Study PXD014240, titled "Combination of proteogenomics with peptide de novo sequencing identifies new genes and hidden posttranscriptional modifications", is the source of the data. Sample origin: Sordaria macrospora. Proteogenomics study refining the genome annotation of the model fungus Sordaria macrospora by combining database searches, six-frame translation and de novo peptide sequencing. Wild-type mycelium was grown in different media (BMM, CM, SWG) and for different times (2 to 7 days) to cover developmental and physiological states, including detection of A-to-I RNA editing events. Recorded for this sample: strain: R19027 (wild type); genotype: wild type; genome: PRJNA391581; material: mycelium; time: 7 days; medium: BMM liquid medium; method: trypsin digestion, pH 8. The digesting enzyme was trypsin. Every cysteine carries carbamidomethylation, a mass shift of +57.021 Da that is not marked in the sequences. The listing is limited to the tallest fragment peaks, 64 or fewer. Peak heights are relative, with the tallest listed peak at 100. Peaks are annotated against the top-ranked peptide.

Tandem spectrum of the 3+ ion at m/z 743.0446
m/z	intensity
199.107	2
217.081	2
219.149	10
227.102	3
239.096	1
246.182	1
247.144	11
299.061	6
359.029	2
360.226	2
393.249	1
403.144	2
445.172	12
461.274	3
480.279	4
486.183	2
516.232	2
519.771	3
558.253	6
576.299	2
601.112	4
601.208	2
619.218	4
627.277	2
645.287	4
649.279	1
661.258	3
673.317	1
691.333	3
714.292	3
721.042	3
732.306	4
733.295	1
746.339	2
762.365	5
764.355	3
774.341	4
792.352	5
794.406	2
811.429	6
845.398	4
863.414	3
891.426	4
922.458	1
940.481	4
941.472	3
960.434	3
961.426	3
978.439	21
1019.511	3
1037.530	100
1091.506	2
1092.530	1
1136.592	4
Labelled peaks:
246.182	y_2 +VK
393.249	y_3 +F
480.279	y_4 +S
811.429	y_6 +W(+31.99)L
940.481	y_7 +E
1037.530	y_8 +P
1136.592	y_9 +V
247.144	b_2 +VF
360.226	b_3 +I
461.274	b_4 +T
576.299	b_5 +D
691.333	b_6 +D
762.365	b_7 +A
863.414	b_8 +T
978.439	b_9 +D
1091.506	b_10 +L
794.406	y_6-17
922.458	y_7-18
1019.511	y_8-18
673.317	b_6-18
845.398	b_8-18
960.434	b_9-18
219.149	a_2
199.107	PE-28 internal
217.081	TD internal
227.102	PE internal
403.144	TDDA internal
445.172	PEW(+31.99) internal
558.253	PEW(+31.99)L internal
645.287	PEW(+31.99)LS internal
792.352	PEW(+31.99)LSF internal
Sequences that fit:
* VFITDDATDLVPEW(+31.99)LSFVK: high
Molecular formula: C104H155N21O33
Calculated mass: 2226.1096 Da
Precursor error: +1.1 ppm
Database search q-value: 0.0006
Species: Sordaria macrospora
Neutral mass: 2226.112 Da
Order not fixed by the main ion series: V1-F2, W14-L15, V18-K19